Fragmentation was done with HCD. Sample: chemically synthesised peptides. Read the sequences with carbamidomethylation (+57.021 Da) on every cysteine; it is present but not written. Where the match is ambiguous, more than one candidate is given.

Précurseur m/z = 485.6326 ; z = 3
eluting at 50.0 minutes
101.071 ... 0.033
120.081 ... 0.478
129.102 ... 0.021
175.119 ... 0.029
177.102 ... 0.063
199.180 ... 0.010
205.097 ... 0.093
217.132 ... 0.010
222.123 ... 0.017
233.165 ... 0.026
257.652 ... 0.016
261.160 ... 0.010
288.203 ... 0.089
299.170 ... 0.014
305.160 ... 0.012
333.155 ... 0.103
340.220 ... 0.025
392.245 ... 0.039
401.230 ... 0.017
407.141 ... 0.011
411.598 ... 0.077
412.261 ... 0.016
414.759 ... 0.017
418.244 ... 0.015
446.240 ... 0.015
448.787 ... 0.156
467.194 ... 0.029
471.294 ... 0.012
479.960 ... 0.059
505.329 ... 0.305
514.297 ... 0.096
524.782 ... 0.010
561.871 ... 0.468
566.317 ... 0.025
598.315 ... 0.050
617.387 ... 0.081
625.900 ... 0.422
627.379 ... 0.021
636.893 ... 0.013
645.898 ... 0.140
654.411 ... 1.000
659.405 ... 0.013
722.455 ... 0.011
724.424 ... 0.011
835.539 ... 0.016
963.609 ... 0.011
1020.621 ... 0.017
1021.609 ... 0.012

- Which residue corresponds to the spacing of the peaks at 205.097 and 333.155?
  Measured gap 128.058 versus residue mass 128.059: a match to glutamine (Q).

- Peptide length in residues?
  Its length is 12 residues.

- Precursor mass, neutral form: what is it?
  Multiplying (m/z − 1.00728) by 3 gives a neutral mass of 1453.876 Da.

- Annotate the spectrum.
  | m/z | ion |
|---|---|
| 175.119 | y1 |
| 288.203 | y2 |
| 514.297 | y4 |
| 257.652 | y4(2+) |
| 627.379 | y5 |
| 392.245 | y6(2+) |
| 448.787 | y7(2+) |
| 505.329 | y8(2+) |
| 561.871 | y9(2+) |
| 625.900 | y10(2+) |
| 654.411 | y11(2+) |
| 205.097 | b2 |
| 333.155 | b3 |
| 446.240 | b4 |
| 414.759 | b7(2+) |
| 617.387 | y10-17(2+) |
| 645.898 | y11-17(2+) |
| 1021.609 | b9-17 |
| 177.102 | a2 |
| 305.160 | a3 |
| 418.244 | a4 |
| 479.960 | parent-17(3+) |
| 299.170 | internal-GQL |
| 101.071 | imm Q |
| 120.081 | imm F |

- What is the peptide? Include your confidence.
  1. FGQLLLRLPEIR [99%]

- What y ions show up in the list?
  y1, y2, y4, y5, y6, y7, y8, y9, y10 and y11.

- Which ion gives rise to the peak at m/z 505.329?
  The ion y8(2+) gives the peak at m/z 505.329; it corresponds to the last 8 residues (LLRLPEIR), charge 2+.